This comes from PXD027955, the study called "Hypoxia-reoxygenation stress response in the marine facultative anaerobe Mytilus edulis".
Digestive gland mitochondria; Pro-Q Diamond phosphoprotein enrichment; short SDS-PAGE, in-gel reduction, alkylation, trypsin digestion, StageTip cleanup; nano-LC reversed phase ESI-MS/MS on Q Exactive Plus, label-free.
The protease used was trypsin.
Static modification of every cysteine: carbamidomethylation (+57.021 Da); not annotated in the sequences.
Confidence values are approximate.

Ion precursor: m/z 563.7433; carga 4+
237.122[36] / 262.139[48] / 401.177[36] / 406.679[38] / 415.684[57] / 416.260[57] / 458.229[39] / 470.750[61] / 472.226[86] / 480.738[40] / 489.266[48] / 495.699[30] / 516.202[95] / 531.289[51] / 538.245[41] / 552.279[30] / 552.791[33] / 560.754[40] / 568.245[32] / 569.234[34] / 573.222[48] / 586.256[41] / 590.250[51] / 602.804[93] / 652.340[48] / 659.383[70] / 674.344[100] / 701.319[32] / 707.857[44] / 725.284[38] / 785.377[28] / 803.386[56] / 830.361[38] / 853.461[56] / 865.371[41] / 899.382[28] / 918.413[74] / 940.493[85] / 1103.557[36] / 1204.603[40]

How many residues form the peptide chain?
It contains 19 residues.

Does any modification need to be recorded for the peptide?
Yes, this peptide carries deamidation on N4.

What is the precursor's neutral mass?
Taking the proton mass 1.00728 off the m/z and then multiplying by 4 gives 2250.944 Da.

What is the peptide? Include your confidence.
RDEN(deam)GKEICCADEGQNLDK 99%

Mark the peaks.
y_6 at 674.344; b_4 at 516.202; b_8^2 at 472.226; y_8 at 918.413; b_7^2 at 415.684; y_7 at 803.386; b_5 at 573.222; y_2 at 262.139; y_4 at 489.266; b_7-H2O^2 at 406.679; b_7 at 830.361; b_12^2 at 725.284; b_3 at 401.177; b_6 at 701.319; y_7-H2O at 785.377

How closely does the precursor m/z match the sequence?
The calculated m/z is 563.7443, so the error is -1.8 ppm.

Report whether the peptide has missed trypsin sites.
Yes, 2; the enzyme did not cut after R1 and K6.